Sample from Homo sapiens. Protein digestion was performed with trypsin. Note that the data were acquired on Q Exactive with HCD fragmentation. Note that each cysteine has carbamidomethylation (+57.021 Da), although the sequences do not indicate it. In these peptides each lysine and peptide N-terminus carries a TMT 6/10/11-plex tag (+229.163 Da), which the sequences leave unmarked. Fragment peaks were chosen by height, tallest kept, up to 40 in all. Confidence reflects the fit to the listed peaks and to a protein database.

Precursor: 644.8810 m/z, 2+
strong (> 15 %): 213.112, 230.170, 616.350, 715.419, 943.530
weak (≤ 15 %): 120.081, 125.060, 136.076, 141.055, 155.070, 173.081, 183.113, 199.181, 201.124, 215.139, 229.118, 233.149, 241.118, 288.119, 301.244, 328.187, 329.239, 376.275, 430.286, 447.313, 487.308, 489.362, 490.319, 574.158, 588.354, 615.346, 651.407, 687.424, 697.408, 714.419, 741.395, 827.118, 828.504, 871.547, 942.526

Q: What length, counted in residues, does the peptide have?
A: 10 residues.

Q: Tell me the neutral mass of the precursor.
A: 1287.747 Da, calculated as (m/z − 1.00728) × 2.

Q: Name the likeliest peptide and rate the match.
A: VTGEVLDILT
Match confidence: almost certain, 99%
Competing matches: n/a

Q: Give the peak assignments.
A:
- y2, 233.15
- b1, 329.24
- b2, 430.29
- b3, 487.31
- b4, 616.35
- b5, 715.42
- b6, 828.50
- b7, 943.53
- y2-H2O, 215.14
- b5-H2O, 697.41
- a1, 301.24
- a4, 588.35
- a5, 687.42
- internal-EV-CO, 201.12
- internal-EV, 229.12
- internal-TGE, 288.12
- internal-VLD, 328.19
- intact tag, 230.17

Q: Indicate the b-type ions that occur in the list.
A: b1, b2, b3, b4, b5, b6 and b7.

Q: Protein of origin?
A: Flotillin-1 (FLOT1, O75955), residues 393 to 402.

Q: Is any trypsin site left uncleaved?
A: Missed cleavages: none.

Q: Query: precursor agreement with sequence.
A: From the calculated m/z, 644.8817, an error of -1.1 ppm follows.